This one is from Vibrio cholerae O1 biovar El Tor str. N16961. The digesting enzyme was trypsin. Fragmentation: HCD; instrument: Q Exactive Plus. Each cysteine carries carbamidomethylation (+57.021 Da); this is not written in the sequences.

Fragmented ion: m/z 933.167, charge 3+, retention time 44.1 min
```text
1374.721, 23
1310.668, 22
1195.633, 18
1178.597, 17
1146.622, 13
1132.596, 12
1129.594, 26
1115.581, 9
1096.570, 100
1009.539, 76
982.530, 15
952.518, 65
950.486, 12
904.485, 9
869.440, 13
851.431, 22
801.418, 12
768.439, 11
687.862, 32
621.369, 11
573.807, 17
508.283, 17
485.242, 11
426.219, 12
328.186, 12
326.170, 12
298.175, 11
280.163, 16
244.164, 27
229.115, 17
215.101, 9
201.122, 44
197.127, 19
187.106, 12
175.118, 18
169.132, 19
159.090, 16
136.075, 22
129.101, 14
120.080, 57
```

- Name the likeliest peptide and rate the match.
  DIPVPHTLTGTIELDVSGPSFLSFVR
Assignment confidence: high, 99%

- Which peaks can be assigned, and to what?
  175.118 [y1 +R] | 508.283 [y4 +SFV] | 621.369 [y5 +L] | 768.439 [y6 +F] | 952.518 [y8 +PS] | 1009.539 [y9 +G] | 1096.570 [y10 +S] | 1195.633 [y11 +V] | 1310.668 [y12 +D] | 229.115 [b2 +DI] | 326.170 [b3 +P] | 1132.596 [b11] | 1374.721 [b13 +IE] | 687.862 [b13 2+] | 1178.597 [y11-NH3] | 1129.594 [y21-H2O 2+] | 201.122 [a2] | 298.175 [a3] | 169.132 [internal PV-CO] | 187.106 [internal VS] | 197.127 [internal PV] | 215.101 [internal DV] | 328.186 [internal LDV] | 120.080 [imm(F)]

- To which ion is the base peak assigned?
  m/z 1096.570 is assigned as y10, that is, the last 10 residues (SGPSFLSFVR), charge 1+.

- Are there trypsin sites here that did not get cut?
  No.

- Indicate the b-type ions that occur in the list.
  b2, b3, b11 and b13.

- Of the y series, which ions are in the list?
  y1, y4, y5, y6, y8, y9, y10, y11 and y12.